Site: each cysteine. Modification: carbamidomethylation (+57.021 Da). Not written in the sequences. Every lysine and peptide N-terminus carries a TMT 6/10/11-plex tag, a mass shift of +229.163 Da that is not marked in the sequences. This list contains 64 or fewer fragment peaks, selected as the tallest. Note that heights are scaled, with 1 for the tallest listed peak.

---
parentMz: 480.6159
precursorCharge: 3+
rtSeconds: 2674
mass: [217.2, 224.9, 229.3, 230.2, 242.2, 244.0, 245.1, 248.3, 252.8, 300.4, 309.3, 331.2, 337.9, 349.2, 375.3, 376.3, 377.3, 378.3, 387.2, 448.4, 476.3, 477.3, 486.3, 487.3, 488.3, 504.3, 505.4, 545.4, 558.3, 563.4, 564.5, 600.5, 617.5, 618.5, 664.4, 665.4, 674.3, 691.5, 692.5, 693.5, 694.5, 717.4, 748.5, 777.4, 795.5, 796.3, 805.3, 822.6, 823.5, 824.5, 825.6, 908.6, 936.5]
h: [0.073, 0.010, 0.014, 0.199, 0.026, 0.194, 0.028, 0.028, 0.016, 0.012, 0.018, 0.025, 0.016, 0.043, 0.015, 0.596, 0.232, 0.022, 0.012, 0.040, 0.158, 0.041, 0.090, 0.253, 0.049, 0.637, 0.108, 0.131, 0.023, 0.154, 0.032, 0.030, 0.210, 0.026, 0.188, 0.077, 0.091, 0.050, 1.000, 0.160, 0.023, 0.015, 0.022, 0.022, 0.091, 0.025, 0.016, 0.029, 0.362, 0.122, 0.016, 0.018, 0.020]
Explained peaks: a(1) at 349.2; y(1) at 376.3; a(2) at 448.4; b(2) at 476.3; b(2) M+1 at 477.3; y(2)-H2O at 486.3; y(2)-NH3 at 487.3; y(2)-NH3 M+1 at 488.3; y(2) at 504.3; y(2) M+1 at 505.4; b(3)-H2O at 545.4; b(3) at 563.4; b(3) M+1 at 564.5; y(3)-NH3 at 600.5; y(3) at 617.5; y(3) M+1 at 618.5; a(4) at 664.4; b(4)-H2O at 674.3; b(4) at 692.5; b(4) M+1 at 693.5; y(4) at 748.5; a(5) at 795.5; b(5) at 823.5; b(5) M+1 at 824.5; b(6) at 936.5
Potential peptides: {"FVSEMLQK": "very high, 99%"}
Modified residues: only the fixed ones; Chemical formula: C60[13C]8H112N12[15N]2O17S; Calculated mass: 1438.8260 Da; Precursor error: -0.1 ppm; Cleavages seen: 6 of 7; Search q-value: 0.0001; Neutral mass: 1438.826 Da; Stretches of unproven order: F1-V2

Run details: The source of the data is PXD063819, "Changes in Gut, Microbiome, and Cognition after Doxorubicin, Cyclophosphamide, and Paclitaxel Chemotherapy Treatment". The sample was prepared from Mus musculus. The protease used was trypsin. What were the spectra measured on? Orbitrap Eclipse. Fragment masses are of low resolution, good to about 0.5 m/z.